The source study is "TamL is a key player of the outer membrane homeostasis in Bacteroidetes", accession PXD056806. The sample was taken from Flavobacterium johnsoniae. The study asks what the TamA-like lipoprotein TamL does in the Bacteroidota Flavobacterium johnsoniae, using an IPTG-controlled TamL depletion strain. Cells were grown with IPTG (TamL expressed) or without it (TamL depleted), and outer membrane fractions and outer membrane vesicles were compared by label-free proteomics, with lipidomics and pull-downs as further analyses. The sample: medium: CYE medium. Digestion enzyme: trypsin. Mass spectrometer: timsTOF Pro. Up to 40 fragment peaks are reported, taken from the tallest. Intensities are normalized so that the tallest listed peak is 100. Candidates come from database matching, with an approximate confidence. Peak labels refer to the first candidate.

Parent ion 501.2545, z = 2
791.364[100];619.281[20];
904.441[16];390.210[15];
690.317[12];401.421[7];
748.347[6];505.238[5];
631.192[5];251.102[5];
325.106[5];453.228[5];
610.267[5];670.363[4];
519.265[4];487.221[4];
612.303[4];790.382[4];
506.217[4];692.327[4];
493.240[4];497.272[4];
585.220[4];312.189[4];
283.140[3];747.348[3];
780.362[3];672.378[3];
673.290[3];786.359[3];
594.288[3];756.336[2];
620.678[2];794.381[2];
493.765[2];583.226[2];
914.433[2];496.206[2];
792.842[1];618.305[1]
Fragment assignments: 312.189 = b3, 390.210 = y3, 487.221 = y4-H2O, 497.272 = b5, 505.238 = y4, 594.288 = b6-H2O, 612.303 = b6, 619.281 = y5, 673.290 = y6-NH3, 690.317 = y6, 791.364 = y7, 904.441 = y8
Peptide candidates: {"PITANDTNR": 0.99}
Formula: C40H68N14O16
Mass error: +0.7 ppm
Share of listed intensity explained: 65%
Bond coverage: 6 of 8
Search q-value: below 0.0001
Protein match: fumarylacetoacetase (SAMN05444388_104173, A0A1M6V0W7)